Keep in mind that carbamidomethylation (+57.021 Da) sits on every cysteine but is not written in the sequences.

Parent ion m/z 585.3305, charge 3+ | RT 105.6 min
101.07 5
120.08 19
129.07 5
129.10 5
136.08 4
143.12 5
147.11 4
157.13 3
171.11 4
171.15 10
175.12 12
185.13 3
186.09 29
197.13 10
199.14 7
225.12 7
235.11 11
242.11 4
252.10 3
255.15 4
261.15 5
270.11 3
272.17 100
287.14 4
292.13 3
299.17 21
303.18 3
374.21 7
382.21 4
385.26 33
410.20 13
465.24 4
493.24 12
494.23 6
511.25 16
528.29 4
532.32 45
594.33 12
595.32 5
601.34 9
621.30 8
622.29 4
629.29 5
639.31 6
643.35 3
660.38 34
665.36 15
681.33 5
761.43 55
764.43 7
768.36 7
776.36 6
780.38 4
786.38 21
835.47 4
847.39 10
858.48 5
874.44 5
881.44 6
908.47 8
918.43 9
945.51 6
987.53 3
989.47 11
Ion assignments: y1 +R (175.12) | y3 +GA (303.18) | y4 +A (374.21) | y6 +NL (601.34) | y9 +GSI (858.48) | y10 +S (945.51) | b2 +VV (199.14) | b5 +IDT (528.29) | a2 (171.15)
Peptide: VVIDTPALSGSINLAGAR - highly likely, 90%
PTMs: none
Intensity explained: 9%
Bonds covered: 8 of 17
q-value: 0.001
Precursor neutral mass: 1752.970 Da
Residues the ladder does not order: I3-T5, P6-L8, G10-I12, N13-L14, G16-A17
Looks chimeric with: LREDDFAAAVAGYLNK (3+), giving y1 (147.11) | y2 (261.15) | y5 (594.33) | b5 (629.29) | y6 (665.36) | y7 (764.43) | b6 (776.36) | y8 (835.47) | b7 (847.39) | b8 (918.43) | b9 (989.47)

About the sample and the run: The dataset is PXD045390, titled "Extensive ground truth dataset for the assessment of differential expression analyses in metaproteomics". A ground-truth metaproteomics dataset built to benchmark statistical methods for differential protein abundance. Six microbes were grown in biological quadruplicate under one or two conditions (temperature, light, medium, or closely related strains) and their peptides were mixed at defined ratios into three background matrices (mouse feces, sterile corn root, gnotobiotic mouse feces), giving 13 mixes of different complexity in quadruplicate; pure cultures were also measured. Cleaved with trypsin. Data were collected with HCD fragmentation on Orbitrap Exploris 480.